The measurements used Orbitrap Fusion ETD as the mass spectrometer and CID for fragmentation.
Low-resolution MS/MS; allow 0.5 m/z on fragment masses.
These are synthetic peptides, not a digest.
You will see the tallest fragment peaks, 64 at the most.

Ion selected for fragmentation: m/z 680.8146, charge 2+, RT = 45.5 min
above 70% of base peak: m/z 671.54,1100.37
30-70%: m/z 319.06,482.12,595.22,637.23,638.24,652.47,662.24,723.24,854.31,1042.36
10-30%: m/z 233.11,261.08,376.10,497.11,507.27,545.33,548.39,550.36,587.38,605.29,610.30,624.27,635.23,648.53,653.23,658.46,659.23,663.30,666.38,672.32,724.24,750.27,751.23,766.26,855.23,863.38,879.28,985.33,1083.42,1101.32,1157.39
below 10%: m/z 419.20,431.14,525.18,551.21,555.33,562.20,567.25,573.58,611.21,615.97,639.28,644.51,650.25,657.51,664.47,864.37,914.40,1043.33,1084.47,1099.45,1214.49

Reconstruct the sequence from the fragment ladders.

Taking the precursor at m/z 680.8146 with its charge of 2+, we get a neutral mass of 1359.615 Da.

From the C-terminus, the y series, with water plus one proton (19.018) as its origin:
y 319.06: +300.04 = a mass that would fit H + Y, or N + W
y 482.12: +163.06 = Y
y 595.22: +113.10 = L/I
y 723.24: +128.02 = K/Q
y 854.31: +131.07 = M
y 985.33: +131.02 = M
y 1100.37: +115.04 = D
Beyond the last y ion, up to the whole peptide (MH+): 260.25 = a mass that would fit E + M, or F + L/I, or L/I + M(+15.99), or P + Y

Stepping through the b ions from the N-terminus, beginning from a proton (1.007):
b2 261.08: +260.07 = a mass that would fit E + M, or F + L/I, or L/I + M(+15.99), or P + Y
b3 376.10: +115.02 = D
b4 507.27: +131.17 = M
b6 766.26: +258.99 = a mass that would fit C(+57.02) + V, or K/Q + M
b7 879.28: +113.02 = L/I
b8 1042.36: +163.08 = Y
b9 1157.39: +115.03 = D
b10 1214.49: +57.10 = G
The whole peptide (MH+ - H2O) lies 128.12 above the last b ion, matching K/Q

Putting the steps together: [260.07]DMM(K/Q)LYDG(K/Q). This is not a full sequence. L = Leu or Ile.

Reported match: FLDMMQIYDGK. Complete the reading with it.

FL weighs 260.152, for the gap of 260.07.
Whole peptide: calculated 1359.620 Da, measured 1359.615.

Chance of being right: 99%
Peaks accounted for: y3 = 319.06, y4 = 482.12, y5 = 595.22, y6 = 723.24, y7 = 854.31, y8 = 985.33, y9 = 1100.37, b2 = 261.08, b3 = 376.10, b4 = 507.27, b6 = 766.26, b7 = 879.28, b8 = 1042.36, b9 = 1157.39, b10 = 1214.49, a2 = 233.11, parent-H2O(2+) = 671.54, y6 isotope = 724.24, y7 isotope = 855.23, b8 isotope = 1043.33, y9 isotope = 1101.32